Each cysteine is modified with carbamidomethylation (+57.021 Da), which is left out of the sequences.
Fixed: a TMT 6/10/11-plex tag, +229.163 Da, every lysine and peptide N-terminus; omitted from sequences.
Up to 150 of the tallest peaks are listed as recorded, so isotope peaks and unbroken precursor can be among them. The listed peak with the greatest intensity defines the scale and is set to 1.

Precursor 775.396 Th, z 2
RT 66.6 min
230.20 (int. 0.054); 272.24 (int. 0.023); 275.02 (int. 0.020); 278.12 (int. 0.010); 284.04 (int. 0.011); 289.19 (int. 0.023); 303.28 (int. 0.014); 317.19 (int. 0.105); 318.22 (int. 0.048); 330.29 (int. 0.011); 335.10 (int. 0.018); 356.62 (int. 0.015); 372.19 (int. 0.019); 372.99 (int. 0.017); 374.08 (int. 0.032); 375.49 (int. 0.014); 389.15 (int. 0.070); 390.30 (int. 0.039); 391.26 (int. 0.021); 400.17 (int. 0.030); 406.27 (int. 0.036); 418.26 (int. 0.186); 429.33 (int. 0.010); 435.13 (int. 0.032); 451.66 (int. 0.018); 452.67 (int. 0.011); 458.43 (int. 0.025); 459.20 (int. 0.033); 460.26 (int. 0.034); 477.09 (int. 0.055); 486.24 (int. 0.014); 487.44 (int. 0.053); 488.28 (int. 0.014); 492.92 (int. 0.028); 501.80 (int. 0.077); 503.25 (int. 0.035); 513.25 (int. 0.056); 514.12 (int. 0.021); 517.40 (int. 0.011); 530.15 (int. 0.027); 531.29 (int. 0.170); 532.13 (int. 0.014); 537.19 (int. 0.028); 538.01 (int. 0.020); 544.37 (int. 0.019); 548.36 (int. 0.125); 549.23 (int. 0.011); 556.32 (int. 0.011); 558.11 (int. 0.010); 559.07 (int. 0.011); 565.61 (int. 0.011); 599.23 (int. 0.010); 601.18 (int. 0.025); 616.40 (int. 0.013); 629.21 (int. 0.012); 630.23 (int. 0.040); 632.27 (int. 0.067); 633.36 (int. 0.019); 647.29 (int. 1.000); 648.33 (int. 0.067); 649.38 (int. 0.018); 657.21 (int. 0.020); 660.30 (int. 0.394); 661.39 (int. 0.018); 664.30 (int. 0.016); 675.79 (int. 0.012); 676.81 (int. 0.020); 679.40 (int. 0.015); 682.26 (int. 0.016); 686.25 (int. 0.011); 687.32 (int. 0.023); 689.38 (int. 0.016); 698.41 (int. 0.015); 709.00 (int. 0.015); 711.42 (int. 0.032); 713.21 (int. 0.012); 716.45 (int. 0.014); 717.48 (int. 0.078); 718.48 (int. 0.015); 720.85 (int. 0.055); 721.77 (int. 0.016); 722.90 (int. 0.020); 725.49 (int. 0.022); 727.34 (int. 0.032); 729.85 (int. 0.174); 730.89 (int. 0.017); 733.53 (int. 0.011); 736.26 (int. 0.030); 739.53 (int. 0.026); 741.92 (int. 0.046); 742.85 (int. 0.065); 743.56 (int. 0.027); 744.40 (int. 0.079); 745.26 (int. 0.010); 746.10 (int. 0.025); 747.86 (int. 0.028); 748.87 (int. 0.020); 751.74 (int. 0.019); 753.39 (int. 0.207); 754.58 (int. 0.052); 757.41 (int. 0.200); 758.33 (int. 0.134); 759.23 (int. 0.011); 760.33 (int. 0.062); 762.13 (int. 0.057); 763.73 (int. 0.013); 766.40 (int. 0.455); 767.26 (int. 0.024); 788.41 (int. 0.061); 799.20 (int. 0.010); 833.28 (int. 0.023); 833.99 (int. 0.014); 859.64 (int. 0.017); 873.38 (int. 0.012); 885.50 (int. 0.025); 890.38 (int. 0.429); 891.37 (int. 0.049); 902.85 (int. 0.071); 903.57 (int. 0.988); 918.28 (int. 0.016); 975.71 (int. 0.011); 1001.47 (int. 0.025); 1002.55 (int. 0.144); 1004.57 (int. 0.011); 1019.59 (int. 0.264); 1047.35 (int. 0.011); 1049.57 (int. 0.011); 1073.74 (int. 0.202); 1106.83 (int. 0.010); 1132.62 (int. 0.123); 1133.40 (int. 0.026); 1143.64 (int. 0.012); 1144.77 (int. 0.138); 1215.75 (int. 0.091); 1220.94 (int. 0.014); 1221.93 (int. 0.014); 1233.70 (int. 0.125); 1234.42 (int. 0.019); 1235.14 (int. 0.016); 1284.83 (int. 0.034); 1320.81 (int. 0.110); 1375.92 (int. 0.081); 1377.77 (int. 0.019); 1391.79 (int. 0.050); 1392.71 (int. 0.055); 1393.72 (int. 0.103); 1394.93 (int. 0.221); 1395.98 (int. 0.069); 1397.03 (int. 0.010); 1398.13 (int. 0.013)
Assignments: y3 +ACR (406.27), y5 +AA (548.36), y6 +V (647.29), y9 +GAD (890.38), y10 +Q[Deamidated] (1019.59), y11 +I (1132.62), y12 +T (1233.70), b1 +S (317.19), b2 +T (418.26), b4 +IQ[Deamidated] (660.30), b5 +G (717.48), b6 +A (788.41), b7 +D (903.57), b8 +V (1002.55), b9 +A (1073.74), b10 +A (1144.77), b11 +A (1215.75), b12 +C (1375.92), y3-NH3 (389.15), y4-H2O (459.20), y4-NH3 (460.26), y7-H2O (744.40), y10-H2O (1001.47), b7-H2O (885.50), a1 (289.19), b3 or y5-NH3 (531.29), precursor-H2O^2 (766.40), y5+i (549.23), y6+i (648.33), b4+i (661.39), b5+i (718.48), y7-H2O+i (745.26), y9+i (891.37)
Top candidate: STIQ[Deamidated]GADVAAACR
Confidence in the match: very high, 99%
PTMs: deamidation on Q4
Calculated mass: 1548.7769 Da
Matched intensity: 60%
Bond coverage: 12 of 12
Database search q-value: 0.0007
Source protein: proline--tRNA ligase (PAPYR_8004, A0ABQ8UBN1)
Position in protein: 457-469
Neutral mass: 1548.777 Da
Order not shown by the fragments: none

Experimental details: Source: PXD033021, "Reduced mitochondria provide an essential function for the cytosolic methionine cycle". Species of origin: Paratrimastix pyriformis. Sample conditions: material: cells; tmt channels: differential centrifugation subcellular fractions (LOPIT). The protein sample was treated with trypsin for digestion. The peptide ions were fragmented by CID; the mass spectrometer was Orbitrap Fusion. Expect fragment mass errors of up to 0.5 m/z.